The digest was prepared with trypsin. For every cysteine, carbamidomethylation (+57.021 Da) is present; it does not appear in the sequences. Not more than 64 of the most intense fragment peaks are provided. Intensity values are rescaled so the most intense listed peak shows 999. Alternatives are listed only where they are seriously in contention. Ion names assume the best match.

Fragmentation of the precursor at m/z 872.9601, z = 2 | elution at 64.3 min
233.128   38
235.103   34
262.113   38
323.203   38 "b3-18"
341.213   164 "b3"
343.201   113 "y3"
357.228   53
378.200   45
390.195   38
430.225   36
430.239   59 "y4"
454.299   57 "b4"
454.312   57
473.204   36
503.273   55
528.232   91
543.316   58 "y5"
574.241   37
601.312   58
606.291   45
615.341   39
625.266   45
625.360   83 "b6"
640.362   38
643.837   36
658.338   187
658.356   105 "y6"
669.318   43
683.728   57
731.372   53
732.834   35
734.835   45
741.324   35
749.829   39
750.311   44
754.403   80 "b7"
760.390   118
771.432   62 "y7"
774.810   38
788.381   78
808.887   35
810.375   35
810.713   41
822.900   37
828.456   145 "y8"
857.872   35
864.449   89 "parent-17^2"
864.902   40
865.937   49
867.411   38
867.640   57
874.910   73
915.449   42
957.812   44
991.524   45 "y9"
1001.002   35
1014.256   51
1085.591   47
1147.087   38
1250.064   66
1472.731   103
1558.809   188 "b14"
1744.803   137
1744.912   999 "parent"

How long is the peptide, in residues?
It has 16 residues.

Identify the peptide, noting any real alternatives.
LINLGNEYGLDLSRPA
Chance of being right: 0.99

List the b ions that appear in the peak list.
b3, b4, b6, b7 and b14.

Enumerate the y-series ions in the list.
y3, y4, y5, y6, y7, y8 and y9.